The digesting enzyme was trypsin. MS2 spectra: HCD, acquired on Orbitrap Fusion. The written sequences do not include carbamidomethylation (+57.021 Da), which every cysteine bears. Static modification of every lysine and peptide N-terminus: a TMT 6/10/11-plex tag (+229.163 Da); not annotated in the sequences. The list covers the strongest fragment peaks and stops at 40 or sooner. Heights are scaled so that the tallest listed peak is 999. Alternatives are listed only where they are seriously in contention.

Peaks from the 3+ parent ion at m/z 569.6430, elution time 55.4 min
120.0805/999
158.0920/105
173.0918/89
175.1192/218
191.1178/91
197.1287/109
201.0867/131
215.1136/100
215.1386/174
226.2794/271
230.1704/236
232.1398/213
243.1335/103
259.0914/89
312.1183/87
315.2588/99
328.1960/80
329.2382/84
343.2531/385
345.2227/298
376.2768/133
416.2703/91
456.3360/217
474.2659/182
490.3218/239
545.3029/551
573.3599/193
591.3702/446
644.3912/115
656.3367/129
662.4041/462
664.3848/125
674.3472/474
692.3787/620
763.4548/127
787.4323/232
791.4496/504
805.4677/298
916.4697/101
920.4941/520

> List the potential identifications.
* IFTAEELEAEIGR (confidence 0.99)

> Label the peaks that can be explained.
175.1192 → y1
232.1398 → y2
345.2227 → y3
474.2659 → y4
545.3029 → y5
674.3472 → y6
787.4323 → y7
916.4697 → y8
343.2531 → b1
490.3218 → b2
591.3702 → b3
662.4041 → b4
791.4496 → b5
920.4941 → b6
158.0920 → y1-17
215.1136 → y2-17
328.1960 → y3-17
656.3367 → y6-18
573.3599 → b3-18
644.3912 → b4-18
315.2588 → a1
763.4548 → a5
173.0918 → internal TA
201.0867 → internal AE
215.1386 → internal EL-28
243.1335 → internal EL
259.0914 → internal EE
120.0805 → immonium F
230.1704 → tag ion

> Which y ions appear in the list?
y1, y2, y3, y4, y5, y6, y7 and y8.

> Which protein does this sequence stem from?
Heat shock 70 kDa protein 13 (HSPA13, P48723), residues 106 to 118.